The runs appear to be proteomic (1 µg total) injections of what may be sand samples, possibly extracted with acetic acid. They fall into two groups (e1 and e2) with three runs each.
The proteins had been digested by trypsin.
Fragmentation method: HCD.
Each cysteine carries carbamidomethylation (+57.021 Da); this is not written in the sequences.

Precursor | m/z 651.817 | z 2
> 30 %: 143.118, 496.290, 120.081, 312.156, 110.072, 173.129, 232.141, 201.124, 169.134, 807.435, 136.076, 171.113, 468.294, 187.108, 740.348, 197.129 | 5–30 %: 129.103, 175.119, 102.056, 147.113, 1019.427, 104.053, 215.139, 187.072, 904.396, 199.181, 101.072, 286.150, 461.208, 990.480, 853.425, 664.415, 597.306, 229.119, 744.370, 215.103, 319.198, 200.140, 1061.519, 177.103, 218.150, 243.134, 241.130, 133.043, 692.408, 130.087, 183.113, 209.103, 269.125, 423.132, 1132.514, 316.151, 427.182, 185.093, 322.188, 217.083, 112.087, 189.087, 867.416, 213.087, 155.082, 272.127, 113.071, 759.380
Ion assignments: y1 +K 147.11, y2 +A 218.15, y3 +T 319.20, y5 +MF 597.31, y6 +F 744.37, y7 +C 904.40, y8 +D 1019.43, y9 +L 1132.51, b2 +GI 171.11, y1-H2O 129.10, y1-NH3 130.09, y2-H2O 200.14, y2-NH3 201.12, a2 143.12, DCF internal 423.13, immonium M 104.05, immonium F 120.08, immonium C(cam) 133.04
Rank 1: GILDCFMFTAK
Posterior probability: 99%
Runners-up: none in contention
Chemical formula: C59H91N13O16S2
Intensity explained: 32%